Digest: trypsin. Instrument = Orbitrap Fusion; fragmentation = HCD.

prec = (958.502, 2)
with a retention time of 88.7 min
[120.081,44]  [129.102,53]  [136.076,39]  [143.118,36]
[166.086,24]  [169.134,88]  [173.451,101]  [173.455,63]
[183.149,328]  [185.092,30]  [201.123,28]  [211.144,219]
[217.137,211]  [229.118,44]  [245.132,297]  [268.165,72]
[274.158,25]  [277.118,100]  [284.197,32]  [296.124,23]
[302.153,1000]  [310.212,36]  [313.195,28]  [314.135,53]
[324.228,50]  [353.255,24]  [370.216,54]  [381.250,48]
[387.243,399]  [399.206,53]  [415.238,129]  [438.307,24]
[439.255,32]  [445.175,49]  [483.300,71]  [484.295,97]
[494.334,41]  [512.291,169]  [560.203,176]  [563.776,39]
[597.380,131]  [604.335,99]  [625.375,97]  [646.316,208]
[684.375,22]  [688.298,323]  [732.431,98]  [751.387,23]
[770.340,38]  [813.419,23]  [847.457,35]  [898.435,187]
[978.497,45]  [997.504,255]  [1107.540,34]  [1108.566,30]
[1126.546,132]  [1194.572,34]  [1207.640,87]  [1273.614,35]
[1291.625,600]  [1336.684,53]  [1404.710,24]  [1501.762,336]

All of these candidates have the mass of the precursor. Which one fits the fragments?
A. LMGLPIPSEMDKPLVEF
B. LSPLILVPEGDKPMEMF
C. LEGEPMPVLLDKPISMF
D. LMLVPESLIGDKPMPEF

A; LMGLPIPSEMDKPLVEF.

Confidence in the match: confident, 99%
Peak labels:
F immonium 120.081
y1 166.086
internal LP-28 183.149
internal PS 185.092
internal VE-28 201.123
internal LP 211.144
a2 217.137
internal VE 229.118
b2 245.132
internal GLP 268.165
a3 274.158
y2-18 277.118
internal PSE-18 296.124
b3 302.153
internal PLV 310.212
internal PSE 314.135
internal LPI 324.228
internal GLPI 381.250
a4 387.243
internal MGLP 399.206
b4 415.238
internal KPLV 438.307
internal PLVE 439.255
internal PSEM 445.175
a5 484.295
b5 512.291
internal PSEMD 560.203
a6 597.380
y5 604.335
b6 625.375
y11^2+ 646.316
internal PSEMDK 688.298
y6 732.431
y13^2+ 751.387
y7 847.457
y8 978.497
y9 1107.540
y10 1194.572
y11-18 1273.614
y11 1291.625
y12 1404.710
y13 1501.762